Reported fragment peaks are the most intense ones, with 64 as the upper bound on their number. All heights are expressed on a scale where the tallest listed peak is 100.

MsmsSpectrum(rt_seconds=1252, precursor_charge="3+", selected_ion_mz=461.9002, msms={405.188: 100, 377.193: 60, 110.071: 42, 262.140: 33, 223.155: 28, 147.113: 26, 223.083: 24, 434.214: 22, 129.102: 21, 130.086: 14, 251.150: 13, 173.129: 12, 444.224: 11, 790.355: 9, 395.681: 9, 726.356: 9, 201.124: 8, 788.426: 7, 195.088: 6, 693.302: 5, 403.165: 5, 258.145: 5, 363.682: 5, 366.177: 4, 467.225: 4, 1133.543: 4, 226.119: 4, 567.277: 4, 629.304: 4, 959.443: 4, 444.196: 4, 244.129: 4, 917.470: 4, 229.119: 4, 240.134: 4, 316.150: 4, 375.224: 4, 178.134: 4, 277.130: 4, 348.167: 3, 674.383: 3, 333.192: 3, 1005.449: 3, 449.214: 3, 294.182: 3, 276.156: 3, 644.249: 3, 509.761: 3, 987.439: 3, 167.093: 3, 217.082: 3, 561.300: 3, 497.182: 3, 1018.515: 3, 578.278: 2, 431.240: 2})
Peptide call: HIDTENLREEK (99%)
Cleavages seen: 8 of 10 | Measured neutral mass: 1382.679 Da | Order not fixed by the main ion series: H1-I2, R8-E9
Fragment ions:
ion	m/z
immonium H	110.071
a2	223.155
y1	147.113
y1-H2O	129.102
y1-NH3	130.086
b2	251.150
y6	788.426
y2-H2O	258.145
b3	366.177
b4	467.225
y9	1133.543
y9++	567.277
y7	917.470
b3-H2O	348.167
y5	674.383
b4-H2O	449.214
y2	276.156
y8++	509.761
y4	561.300
y8	1018.515

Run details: The sample was prepared from Homo sapiens. Experimental condition: clinical group: histologically normal; time: adult; material: colon; extract: basic reversed-phase peptide fractionation; method: basic reversed-phase fractionation, LTQ Orbitrap Elite; fraction: 23. Fragmentation by HCD.